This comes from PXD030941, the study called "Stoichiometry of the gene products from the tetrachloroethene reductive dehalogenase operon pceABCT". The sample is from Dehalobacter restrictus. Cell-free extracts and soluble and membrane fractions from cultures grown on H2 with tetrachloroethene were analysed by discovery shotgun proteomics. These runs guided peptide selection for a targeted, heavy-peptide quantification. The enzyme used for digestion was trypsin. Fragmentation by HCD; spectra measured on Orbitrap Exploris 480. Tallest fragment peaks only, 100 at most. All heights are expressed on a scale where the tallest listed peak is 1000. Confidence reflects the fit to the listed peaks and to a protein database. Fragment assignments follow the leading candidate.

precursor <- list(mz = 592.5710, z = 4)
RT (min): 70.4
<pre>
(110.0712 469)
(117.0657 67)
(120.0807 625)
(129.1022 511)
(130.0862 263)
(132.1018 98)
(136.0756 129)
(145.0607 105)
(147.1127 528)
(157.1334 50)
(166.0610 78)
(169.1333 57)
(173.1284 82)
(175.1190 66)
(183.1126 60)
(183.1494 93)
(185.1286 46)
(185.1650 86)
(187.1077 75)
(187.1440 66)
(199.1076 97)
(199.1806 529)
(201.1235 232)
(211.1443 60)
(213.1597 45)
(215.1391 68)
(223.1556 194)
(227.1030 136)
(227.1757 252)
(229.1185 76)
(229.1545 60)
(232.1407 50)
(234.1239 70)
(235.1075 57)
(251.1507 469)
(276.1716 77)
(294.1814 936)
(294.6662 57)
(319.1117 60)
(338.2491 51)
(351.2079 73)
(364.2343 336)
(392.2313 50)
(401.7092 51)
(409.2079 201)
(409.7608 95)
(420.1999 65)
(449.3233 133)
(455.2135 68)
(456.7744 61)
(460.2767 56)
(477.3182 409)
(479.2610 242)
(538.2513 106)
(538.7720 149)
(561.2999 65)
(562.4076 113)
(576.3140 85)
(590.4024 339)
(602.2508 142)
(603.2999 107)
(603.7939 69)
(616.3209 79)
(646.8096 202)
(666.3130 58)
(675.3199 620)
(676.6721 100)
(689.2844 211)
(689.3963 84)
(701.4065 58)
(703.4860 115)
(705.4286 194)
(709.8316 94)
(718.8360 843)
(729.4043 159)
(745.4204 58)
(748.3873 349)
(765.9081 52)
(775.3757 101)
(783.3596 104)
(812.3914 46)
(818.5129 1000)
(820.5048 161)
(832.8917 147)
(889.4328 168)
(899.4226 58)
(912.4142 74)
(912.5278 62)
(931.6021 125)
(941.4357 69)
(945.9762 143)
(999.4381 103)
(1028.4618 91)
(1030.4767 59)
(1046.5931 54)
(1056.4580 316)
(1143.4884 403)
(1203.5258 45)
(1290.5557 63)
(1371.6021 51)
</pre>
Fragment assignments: 147.1127 is y1 +K, 294.1814 is y2 +F, 409.2079 is y3 +D, 538.2513 is y4 +E, 748.3873 is y6 +PL, 538.7720 is y9²⁺ +GRD, 646.8096 is y11²⁺ +SE, 675.3199 is y12²⁺ +G, 718.8360 is y13²⁺ +S, 775.3757 is y14²⁺ +I, 832.8917 is y15²⁺ +D, 889.4328 is y16²⁺ +L, 945.9762 is y17²⁺ +I, 676.6721 is y18³⁺ +H, 227.1757 is b2 +LL, 477.3182 is b4 +LH, 590.4024 is b5 +I, 703.4860 is b6 +L, 818.5129 is b7 +D, 409.7608 is b7²⁺, 931.6021 is b8 +I, 129.1022 is y1-H2O, 130.0862 is y1-NH3, 276.1716 is y2-H2O, 666.3130 is y12-H2O²⁺, 709.8316 is y13-H2O²⁺, 199.1806 is a2, 449.3233 is a4, 562.4076 is a5, 117.0657 is int SG-CO, 145.0607 is int SG, 173.1284 is int IS-CO, 183.1126 is int IS-H2O, 183.1494 is int PL-CO, 201.1235 is int IS, 211.1443 is int PL, 223.1556 is int LH-CO, 229.1185 is int LD, 251.1507 is int LH, 364.2343 is int LLH, 455.2135 is int DPLE, 479.2610 is int HILD, 110.0712 is immonium H, 120.0807 is immonium F
Top candidate: LLLHILDISGSEGRDPLEDFK
Posterior probability: 99%
Formula: C106H171N27O34; Theoretical neutral mass: 2366.2482 Da; Share of listed intensity explained: 70%; Protein: GTPase Obg (obgE, A0A857DEL4); Observed mass: 2366.255 Da; Order taken from the database: S11-E12, G13-D15, P16-L17